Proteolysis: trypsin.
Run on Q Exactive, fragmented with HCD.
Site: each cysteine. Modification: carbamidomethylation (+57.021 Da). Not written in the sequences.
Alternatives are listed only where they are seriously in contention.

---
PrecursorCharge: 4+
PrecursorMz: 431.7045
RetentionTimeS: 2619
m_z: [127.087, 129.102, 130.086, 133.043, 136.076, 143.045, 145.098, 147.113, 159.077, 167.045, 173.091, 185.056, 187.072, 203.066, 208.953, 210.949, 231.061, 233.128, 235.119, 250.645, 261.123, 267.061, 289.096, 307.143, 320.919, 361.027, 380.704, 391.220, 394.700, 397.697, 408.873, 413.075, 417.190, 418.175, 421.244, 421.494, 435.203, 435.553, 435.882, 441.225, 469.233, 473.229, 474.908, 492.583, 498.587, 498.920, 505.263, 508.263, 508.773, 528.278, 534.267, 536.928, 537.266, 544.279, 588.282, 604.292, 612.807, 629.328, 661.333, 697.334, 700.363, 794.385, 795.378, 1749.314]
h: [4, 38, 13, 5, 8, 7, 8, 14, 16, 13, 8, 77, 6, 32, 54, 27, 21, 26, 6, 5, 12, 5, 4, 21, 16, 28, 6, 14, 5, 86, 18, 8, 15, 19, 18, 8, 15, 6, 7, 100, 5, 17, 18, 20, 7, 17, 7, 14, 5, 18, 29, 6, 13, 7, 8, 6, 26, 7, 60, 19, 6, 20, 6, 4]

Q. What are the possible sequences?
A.
- DDATPHRHPYVQCK 99%

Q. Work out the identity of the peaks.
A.
y1	147.113
y2	307.143
y3	435.203
y4	534.267
y5	697.334
y6	794.385
y6++	397.697
y8++	544.279
y9++	612.807
y9+++	408.873
y10++	661.333
y10+++	441.225
y11+++	474.908
y12+++	498.587
y13+++	536.928
b2	231.061
b12+++	473.229
y1-H2O	129.102
y1-NH3	130.086
y3-H2O	417.190
y3-NH3	418.175
y9-NH3++	604.292
a2	203.066
int(AT-CO)	145.098
int(DA-CO)	159.077
int(AT)	173.091
int(DA)	187.072
int(PY-CO)	233.128
int(PH)	235.119
int(PY)	261.123
int(QC)	289.096
int(PHR)	391.220
int(PHRH)	528.278
C(cam) immonium	133.043
Y immonium	136.076

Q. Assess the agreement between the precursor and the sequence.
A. The theoretical value, m/z 431.7047, yields a relative error of -0.4 ppm.

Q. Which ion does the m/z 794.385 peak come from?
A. The ion y6 accounts for m/z 794.385: the last 6 residues (PYVQCK), charge 1+.

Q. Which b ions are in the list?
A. b2 and b12.